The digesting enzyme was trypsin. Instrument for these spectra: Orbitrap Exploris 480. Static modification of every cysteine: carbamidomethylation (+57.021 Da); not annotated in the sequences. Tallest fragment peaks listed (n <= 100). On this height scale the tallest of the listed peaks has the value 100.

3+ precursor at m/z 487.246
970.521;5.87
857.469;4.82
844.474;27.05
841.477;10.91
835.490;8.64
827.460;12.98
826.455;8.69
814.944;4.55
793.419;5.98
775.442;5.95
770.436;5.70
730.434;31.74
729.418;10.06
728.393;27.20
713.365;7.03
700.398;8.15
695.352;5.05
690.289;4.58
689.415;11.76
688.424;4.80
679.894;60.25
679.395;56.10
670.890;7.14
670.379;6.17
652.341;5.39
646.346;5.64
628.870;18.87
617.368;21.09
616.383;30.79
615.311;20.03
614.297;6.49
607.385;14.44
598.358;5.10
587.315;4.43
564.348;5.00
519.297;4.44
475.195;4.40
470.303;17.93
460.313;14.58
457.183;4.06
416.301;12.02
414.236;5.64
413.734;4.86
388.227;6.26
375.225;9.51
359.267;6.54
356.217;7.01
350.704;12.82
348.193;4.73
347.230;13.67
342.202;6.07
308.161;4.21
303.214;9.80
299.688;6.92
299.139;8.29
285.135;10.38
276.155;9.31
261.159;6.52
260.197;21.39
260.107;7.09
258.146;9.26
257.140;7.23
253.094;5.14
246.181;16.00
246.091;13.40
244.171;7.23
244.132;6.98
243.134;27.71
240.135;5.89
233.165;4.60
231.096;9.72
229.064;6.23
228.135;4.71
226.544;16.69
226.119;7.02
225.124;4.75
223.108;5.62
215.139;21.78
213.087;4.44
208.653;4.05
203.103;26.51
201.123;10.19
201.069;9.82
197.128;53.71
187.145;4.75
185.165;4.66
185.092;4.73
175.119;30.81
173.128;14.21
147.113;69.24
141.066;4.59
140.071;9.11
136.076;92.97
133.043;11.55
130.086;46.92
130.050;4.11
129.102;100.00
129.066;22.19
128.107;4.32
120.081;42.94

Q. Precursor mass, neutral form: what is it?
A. 1458.716 Da, obtained as 3 × (m/z − 1.00728).

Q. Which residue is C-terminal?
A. K (lysine).

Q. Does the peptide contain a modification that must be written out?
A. No.

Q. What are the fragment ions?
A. 120.081 F immonium | 129.102 y1-H2O | 130.086 y1-NH3 | 133.043 a1 | 136.076 Y immonium | 147.113 y1 | 260.197 y2 | 347.230 y3 | 348.193 FLS internal | 457.183 b4-H2O | 460.313 y4 | 475.195 b4 | 607.385 y5 | 690.289 b6 | 770.436 y6 | 857.469 y7

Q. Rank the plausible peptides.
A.
#1 CDKAQSYFLSIK (secure, 99%)
Likely co-fragmented peptide: VTEREILEAIKR [z=3] - 175.119 y1 | 201.123 b2 | 303.214 y2 | 416.301 y3 | 615.311 b5 | 728.393 b6 | 841.477 b7 | 970.521 b8